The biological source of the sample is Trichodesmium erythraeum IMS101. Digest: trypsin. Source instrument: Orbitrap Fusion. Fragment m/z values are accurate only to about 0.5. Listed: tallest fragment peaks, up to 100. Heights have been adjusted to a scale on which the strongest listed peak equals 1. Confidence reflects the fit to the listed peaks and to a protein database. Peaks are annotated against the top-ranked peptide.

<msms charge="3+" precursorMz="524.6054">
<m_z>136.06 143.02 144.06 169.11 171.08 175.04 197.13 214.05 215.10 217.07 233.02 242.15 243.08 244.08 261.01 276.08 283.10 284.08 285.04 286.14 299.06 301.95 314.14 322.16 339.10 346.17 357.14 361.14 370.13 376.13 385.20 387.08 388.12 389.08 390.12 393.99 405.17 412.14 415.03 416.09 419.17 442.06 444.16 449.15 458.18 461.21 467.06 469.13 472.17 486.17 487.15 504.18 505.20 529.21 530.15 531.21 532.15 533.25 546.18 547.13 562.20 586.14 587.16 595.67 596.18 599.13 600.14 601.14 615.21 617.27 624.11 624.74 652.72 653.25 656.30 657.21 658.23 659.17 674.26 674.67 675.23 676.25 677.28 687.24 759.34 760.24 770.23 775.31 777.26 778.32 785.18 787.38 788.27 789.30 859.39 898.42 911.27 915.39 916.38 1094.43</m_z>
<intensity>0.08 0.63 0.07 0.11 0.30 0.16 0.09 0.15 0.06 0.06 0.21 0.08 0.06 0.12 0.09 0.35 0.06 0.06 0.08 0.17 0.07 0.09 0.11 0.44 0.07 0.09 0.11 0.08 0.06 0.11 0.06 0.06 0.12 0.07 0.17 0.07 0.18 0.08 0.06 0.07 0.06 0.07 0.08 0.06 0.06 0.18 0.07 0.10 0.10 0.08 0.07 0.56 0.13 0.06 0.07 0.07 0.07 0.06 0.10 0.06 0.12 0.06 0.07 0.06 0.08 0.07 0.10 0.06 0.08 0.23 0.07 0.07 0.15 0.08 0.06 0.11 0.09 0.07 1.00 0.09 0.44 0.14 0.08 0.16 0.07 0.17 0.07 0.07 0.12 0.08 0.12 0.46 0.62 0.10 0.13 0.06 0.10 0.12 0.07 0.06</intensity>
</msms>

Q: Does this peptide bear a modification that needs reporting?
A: No.

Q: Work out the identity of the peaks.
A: y_1 +R = 175.04, y_2 +T = 276.08, y_3 +E = 405.17, y_4 +V = 504.18, y_5 +I = 617.27, y_6 +G = 674.26, y_7 +L = 787.38, y_8 +Q = 915.39, y_8²⁺ = 458.18, b_2 +AV = 171.08, b_3 +D = 286.14, b_4 +A = 357.14, b_5 +D = 472.17, b_6 +G = 529.21, b_7 +Q = 657.21, b_8 +Q = 785.18, y_3-H2O = 387.08, y_3-NH3 = 388.12, y_4-H2O = 486.17, y_6-H2O = 656.30, b_4-H2O = 339.10, b_10-H2O²⁺ = 469.13, a_2 = 143.02, a_5 = 444.16, y_4+i = 505.20, y_8+i = 916.38

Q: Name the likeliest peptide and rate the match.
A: AVDADGQQLGIVETR (99%)